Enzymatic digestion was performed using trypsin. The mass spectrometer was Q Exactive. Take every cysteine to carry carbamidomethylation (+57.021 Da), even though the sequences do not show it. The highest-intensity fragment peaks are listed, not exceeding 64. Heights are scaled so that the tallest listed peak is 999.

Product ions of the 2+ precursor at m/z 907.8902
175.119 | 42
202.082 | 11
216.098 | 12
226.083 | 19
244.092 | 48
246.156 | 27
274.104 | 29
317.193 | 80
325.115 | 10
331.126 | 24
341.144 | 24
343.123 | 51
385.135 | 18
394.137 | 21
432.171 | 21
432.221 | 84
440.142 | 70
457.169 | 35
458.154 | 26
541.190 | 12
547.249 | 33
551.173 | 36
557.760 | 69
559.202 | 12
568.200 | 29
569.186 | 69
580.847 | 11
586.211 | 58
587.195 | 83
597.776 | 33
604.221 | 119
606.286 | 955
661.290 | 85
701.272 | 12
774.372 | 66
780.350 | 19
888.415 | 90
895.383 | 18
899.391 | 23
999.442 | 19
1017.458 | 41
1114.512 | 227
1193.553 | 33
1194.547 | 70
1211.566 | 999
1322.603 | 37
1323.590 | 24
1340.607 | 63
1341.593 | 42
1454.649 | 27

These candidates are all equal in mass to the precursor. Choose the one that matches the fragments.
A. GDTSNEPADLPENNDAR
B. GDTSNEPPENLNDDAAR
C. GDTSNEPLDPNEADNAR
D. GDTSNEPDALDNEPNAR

The peptide is GDTSNEPPENLNDDAAR (B).

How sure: secure, 99%
Explained peaks: y1 +R (175.119), y2 +A (246.156), y3 +A (317.193), y4 +D (432.221), y5 +D (547.249), y6 +N (661.290), y7 +L (774.372), y8 +N (888.415), y9 +E (1017.458), y10 +P (1114.512), y10²⁺ (557.760), y11 +P (1211.566), y11²⁺ (606.286), y12 +E (1340.607), y13 +N (1454.649), b3 +GDT (274.104), b6 +SNE (604.221), b7 +P (701.272), y9-H2O (999.442), y11-H2O (1193.553), y11-NH3 (1194.547), y11-NH3²⁺ (597.776), y12-H2O (1322.603), y12-NH3 (1323.590), b4-H2O (343.123), b5-H2O (457.169), b5-NH3 (458.154), b6-H2O (586.211), b6-NH3 (587.195), int(SN) (202.082), int(NE-CO) (216.098), int(NE-H2O) (226.083), int(NE) (244.092), int(SNE) (331.126), int(NEP) (341.144), int(TSNE) (432.171)